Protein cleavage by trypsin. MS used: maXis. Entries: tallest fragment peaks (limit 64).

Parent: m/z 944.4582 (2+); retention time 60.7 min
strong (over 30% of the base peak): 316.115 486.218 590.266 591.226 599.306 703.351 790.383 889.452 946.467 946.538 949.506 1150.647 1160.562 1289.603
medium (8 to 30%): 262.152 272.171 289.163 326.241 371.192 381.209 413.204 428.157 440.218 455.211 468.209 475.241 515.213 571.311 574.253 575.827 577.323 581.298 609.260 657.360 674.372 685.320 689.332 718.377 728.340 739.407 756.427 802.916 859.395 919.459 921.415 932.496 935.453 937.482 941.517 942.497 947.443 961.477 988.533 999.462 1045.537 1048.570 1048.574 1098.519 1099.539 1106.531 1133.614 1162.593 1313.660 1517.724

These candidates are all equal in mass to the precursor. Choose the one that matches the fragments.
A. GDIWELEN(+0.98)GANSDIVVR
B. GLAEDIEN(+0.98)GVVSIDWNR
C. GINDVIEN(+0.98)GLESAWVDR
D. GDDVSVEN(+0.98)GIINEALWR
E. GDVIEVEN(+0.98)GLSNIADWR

B
Series b and y, matched ions: 1 for A, 18 for B, 1 for C, 1 for D and 0 for E.

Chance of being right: 99%
Ions assigned: 289.163: y2, 475.241: y3, 590.266: y4, 703.351: y5, 790.383: y6, 889.452: y7, 988.533: y8, 1045.537: y9, 1160.562: y10, 1289.603: y11, 1517.724: y13, 859.395: y15(2+), 371.192: b4, 486.218: b5, 599.306: b6, 728.340: b7, 999.462: b10, 1098.519: b11, 468.209: b5-H2O, 581.298: b6-H2O, 571.311: a6, 935.453: precursor-H2O(2+), 316.115: int(AED)